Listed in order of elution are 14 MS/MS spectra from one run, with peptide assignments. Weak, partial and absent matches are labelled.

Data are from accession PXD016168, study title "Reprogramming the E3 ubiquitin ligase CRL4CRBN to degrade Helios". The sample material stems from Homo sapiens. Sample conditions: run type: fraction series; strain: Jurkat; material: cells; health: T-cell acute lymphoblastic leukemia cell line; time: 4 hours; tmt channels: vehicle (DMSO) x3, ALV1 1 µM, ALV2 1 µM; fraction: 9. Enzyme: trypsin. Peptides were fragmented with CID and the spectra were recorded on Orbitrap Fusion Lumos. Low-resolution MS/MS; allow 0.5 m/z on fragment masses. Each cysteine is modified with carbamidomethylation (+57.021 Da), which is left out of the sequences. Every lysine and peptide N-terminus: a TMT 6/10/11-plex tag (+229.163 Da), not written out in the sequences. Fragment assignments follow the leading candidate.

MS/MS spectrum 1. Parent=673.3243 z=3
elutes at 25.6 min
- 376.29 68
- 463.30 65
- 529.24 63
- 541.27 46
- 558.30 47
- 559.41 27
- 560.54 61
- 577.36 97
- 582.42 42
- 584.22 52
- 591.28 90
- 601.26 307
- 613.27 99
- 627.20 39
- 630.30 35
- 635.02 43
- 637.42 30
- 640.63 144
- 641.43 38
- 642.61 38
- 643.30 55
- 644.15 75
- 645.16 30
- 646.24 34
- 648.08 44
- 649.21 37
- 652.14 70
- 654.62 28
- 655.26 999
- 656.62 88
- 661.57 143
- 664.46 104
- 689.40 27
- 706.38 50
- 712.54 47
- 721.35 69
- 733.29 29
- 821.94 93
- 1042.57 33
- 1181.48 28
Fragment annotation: 376.29 = y1 | 463.30 = y2 | 577.36 = y3 | 706.38 = y4 | 1181.48 = b10 | 591.28 = b10(2+) | 656.62 = b11(2+) | 721.35 = b12(2+) | 821.94 = b14(2+) | 689.40 = y4-NH3 | 613.27 = b5-H2O
What it could be: {"ISGSGSNSDM[Oxidation]MENSK": "85%", "other": "15%"}

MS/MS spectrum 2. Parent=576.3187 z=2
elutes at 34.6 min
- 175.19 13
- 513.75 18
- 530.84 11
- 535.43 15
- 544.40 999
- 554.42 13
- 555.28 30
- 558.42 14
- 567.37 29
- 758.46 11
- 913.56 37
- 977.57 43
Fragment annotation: 175.19 = y1 | 977.57 = b7 | 544.40 = y5-NH3 | 567.37 = precursor-H2O(2+)
What it could be: {"M[Oxidation]TLSLADR": "60%", "other": "40%"}

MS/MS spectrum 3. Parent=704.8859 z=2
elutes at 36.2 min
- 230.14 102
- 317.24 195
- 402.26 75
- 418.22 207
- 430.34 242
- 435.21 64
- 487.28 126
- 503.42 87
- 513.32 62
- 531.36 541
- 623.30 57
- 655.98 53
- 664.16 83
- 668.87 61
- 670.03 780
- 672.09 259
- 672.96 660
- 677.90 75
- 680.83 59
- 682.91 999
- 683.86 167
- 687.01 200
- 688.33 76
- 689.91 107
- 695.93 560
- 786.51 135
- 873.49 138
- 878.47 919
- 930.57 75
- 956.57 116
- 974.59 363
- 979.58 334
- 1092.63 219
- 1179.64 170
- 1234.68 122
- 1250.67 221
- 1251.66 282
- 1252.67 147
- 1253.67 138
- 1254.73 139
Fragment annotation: 435.21 = y3 | 623.30 = y5 | 878.47 = y8 | 979.58 = y9 | 1092.63 = y10 | 317.24 = b1 | 430.34 = b2 | 531.36 = b3 | 786.51 = b6 | 873.49 = b7 | 974.59 = b8 | 1234.68 = b10 | 418.22 = y3-NH3 | 513.32 = b3-H2O | 956.57 = b8-H2O | 402.26 = a2 | 503.42 = a3 | 695.93 = precursor-H2O(2+)
What it could be: {"SLTPSASTPYR": "99%"}

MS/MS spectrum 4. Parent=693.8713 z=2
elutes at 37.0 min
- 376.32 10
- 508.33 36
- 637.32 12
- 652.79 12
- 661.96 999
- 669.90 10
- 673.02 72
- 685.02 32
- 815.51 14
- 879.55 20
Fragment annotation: 376.32 = y1 | 508.33 = b2 | 637.32 = b3 | 685.02 = precursor-H2O(2+)
What it could be: {"YDENLM[Oxidation]K": "90%"}

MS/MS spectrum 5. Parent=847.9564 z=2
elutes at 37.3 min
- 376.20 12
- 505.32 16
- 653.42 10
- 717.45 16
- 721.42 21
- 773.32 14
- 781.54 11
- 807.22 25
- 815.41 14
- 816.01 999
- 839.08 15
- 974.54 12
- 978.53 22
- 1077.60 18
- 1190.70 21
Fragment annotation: 721.42 = y4 | 978.53 = y6 | 717.45 = b4 | 974.54 = b6
What it could be: {"M[Oxidation]QLVQESEEK": "90%"}

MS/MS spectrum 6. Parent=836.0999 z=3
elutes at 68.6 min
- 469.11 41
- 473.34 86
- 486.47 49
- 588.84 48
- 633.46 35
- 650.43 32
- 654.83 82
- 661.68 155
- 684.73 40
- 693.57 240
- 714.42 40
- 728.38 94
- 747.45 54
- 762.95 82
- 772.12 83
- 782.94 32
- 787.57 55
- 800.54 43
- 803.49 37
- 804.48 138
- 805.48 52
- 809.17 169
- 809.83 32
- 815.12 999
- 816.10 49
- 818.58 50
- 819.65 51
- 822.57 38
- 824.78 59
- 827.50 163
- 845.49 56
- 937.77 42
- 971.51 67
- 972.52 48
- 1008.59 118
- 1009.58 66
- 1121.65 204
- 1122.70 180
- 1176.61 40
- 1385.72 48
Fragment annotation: 473.34 = y2 | 633.46 = y3 | 747.45 = y4 | 971.51 = y6 | 486.47 = y6(2+) | 1385.72 = y10 | 693.57 = y10(2+) | 845.49 = b6 | 1008.59 = b7 | 1121.65 = b8 | 937.77 = b15(2+) | 822.57 = y12-H2O(2+) | 827.50 = b6-H2O | 972.52 = y6 13C | 1009.58 = b7 13C | 1122.70 = b8 13C
What it could be: {"QASTVEYLPGM[Oxidation]LHSNCPK": "90%"}

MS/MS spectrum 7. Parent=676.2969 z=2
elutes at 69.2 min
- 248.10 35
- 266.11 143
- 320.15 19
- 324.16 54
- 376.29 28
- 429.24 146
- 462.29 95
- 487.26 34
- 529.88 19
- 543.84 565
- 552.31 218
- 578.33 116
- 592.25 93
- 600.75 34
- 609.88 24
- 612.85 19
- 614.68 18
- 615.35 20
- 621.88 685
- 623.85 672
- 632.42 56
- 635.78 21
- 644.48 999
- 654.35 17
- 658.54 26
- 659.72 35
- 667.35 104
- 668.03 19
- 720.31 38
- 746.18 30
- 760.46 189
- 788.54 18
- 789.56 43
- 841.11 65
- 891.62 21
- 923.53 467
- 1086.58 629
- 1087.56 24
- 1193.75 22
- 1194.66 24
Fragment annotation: 266.11 = y2 | 429.24 = y3 | 592.25 = y4 | 720.31 = y5 | 632.42 = b4 | 760.46 = b5 | 923.53 = b6 | 1086.58 = b7 | 248.10 = y2-H2O | 667.35 = precursor-H2O(2+) | 1087.56 = b7 13C
What it could be: {"VDGMQYYCS": "99%"}

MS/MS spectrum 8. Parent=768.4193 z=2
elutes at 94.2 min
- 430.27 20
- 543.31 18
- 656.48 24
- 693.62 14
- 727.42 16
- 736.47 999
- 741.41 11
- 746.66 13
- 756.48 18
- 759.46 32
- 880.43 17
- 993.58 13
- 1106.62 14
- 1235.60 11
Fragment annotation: 430.27 = b2 | 543.31 = b3 | 656.48 = b4 | 759.46 = precursor-H2O(2+)
What it could be: {"AELLSLTQM[Oxidation]ER": "90%"}

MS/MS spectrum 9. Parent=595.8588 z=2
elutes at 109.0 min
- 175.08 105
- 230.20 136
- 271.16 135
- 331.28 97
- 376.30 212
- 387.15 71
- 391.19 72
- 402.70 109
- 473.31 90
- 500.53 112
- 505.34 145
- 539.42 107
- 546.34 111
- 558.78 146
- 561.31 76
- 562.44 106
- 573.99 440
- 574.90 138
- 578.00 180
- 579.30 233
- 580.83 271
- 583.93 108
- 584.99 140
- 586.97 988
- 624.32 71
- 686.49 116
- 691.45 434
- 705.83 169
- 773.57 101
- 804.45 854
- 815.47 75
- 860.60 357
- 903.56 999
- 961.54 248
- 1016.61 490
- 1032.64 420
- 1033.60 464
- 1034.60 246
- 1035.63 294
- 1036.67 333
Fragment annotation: 175.08 = y1 | 500.53 = y4 | 686.49 = y5 | 773.57 = y6 | 860.60 = y7 | 331.28 = b1 | 505.34 = b3 | 691.45 = b4 | 804.45 = b5 | 903.56 = b6 | 1016.61 = b7 | 271.16 = y2-NH3 | 586.97 = precursor-H2O(2+)
What it could be: {"TSSWLVLR": "99%"}

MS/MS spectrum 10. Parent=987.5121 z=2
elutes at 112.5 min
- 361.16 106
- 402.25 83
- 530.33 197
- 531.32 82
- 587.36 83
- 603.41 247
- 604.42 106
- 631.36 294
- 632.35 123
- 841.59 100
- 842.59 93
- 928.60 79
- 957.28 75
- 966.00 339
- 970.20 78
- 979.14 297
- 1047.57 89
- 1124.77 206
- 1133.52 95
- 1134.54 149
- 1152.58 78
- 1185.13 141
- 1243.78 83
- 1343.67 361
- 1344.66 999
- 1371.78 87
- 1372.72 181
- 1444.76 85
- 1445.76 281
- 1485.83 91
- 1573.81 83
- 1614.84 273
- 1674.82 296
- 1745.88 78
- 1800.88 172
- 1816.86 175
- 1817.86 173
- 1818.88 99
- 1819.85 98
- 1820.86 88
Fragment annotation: 361.16 = y3 | 1133.52 = y9 | 1343.67 = y11 | 1444.76 = y12 | 402.25 = b2 | 530.33 = b3 | 631.36 = b4 | 841.59 = b6 | 928.60 = b7 | 1371.78 = b10 | 603.41 = y5 or a4 | 531.32 = b3 13C | 632.35 = b4 13C
What it could be: {"ATQTPLSWQELEGER": "99%"}

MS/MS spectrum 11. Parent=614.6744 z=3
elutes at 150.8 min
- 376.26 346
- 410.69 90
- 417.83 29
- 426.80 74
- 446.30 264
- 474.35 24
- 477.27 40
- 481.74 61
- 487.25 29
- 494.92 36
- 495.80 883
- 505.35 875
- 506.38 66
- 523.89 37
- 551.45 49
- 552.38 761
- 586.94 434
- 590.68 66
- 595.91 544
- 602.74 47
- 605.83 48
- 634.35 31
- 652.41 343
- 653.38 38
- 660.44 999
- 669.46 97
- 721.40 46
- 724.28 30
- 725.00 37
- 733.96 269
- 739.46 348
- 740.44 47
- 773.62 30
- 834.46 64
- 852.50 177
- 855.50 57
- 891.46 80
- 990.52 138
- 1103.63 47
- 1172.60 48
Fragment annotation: 376.26 = y1 | 505.35 = y2 | 652.41 = y3 | 739.46 = y4 | 852.50 = y5 | 426.80 = y5(2+) | 410.69 = b5(2+) | 891.46 = b6 | 446.30 = b6(2+) | 990.52 = b7 | 495.80 = b7(2+) | 1103.63 = b8 | 552.38 = b8(2+) | 595.91 = b9(2+) | 669.46 = b10(2+) | 733.96 = b11(2+) | 634.35 = y3-H2O | 721.40 = y4-H2O | 834.46 = y5-H2O | 1172.60 = b9-H2O | 586.94 = b9-H2O(2+) | 660.44 = b10-H2O(2+) | 725.00 = b11-H2O(2+) | 506.38 = y2 13C | 653.38 = y3 13C | 740.44 = y4 13C
What it could be: {"SDLQM[Oxidation]AVLSFEK": "99%"}

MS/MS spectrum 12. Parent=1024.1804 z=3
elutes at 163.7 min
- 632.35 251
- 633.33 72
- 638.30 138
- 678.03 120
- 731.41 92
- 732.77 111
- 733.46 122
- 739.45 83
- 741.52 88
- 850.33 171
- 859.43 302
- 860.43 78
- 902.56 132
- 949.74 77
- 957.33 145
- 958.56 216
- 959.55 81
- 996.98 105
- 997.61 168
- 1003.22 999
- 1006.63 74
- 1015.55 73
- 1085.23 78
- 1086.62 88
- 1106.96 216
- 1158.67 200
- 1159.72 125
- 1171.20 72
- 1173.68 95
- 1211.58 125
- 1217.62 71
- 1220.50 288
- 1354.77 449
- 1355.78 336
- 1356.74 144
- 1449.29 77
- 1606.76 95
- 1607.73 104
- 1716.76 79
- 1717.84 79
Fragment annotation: 638.30 = y3 | 739.45 = y4 | 902.56 = y5 | 1015.55 = y6 | 1086.62 = y7 | 1173.68 = y8 | 732.77 = y11(2+) | 741.52 = b5 | 1606.76 = b12 | 949.74 = b15(2+) | 1085.23 = b18(2+) | 997.61 = y6-H2O | 1607.73 = b12 13C
What it could be: {"AVLIDEVCTM[Oxidation]NDGPHSALYTMMK": "90%"}

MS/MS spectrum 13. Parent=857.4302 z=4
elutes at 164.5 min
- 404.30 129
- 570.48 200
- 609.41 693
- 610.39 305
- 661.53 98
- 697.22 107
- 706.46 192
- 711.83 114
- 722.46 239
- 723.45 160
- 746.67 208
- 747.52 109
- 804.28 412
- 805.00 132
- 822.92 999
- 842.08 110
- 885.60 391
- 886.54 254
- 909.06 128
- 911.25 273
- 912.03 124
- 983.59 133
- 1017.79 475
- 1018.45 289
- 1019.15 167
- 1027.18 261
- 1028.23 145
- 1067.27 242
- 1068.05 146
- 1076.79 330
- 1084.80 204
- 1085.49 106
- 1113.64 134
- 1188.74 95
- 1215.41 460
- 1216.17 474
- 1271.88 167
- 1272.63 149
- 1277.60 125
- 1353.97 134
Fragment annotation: 609.41 = y5 | 722.46 = y6 | 885.60 = y7 | 1113.64 = y9 | 1018.45 = y18(2+) | 661.53 = b10(2+) | 746.67 = b12(2+) | 1215.41 = b21(2+) | 1271.88 = b22(2+) | 1067.27 = b19-H2O(2+) | 804.28 = y14(2+) or b13(2+) | 911.25 = y16(2+) or b15(2+) | 610.39 = y5 13C | 886.54 = y7 13C
What it could be: {"VIYGSCAGFHAVDVDSGSVYDIYLPTHVR": "90%"}

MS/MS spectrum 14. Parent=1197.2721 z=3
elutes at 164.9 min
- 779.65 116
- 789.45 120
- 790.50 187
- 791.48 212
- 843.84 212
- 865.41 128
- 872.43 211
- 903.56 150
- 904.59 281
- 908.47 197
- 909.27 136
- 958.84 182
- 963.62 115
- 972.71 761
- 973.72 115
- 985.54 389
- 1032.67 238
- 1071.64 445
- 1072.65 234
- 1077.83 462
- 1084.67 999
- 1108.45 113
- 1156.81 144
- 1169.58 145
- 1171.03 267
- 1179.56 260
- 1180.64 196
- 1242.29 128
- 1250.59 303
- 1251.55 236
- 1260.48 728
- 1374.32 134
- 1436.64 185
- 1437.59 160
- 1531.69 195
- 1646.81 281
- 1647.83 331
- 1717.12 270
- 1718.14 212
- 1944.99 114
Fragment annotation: 865.41 = y7 | 1108.45 = y9 | 1179.56 = y10 | 1250.59 = y11 | 1436.64 = y12 | 1646.81 = y14 | 1260.48 = y19(2+) | 1374.32 = y21(2+) | 1071.64 = b8 | 779.65 = b10(2+) | 908.47 = b12(2+) | 972.71 = b13(2+) | 1077.83 = b15(2+) | 1171.03 = b16(2+) | 963.62 = b13-H2O(2+) | 1531.69 = y24(2+) or y13-H2O | 1072.65 = b8 13C | 1180.64 = y10 13C | 1251.55 = y11 13C | 1437.59 = y12 13C | 1647.83 = y14 13C
What it could be: {"GLESQVLDKEEEQPLWAANENSVQMMR": "90%"}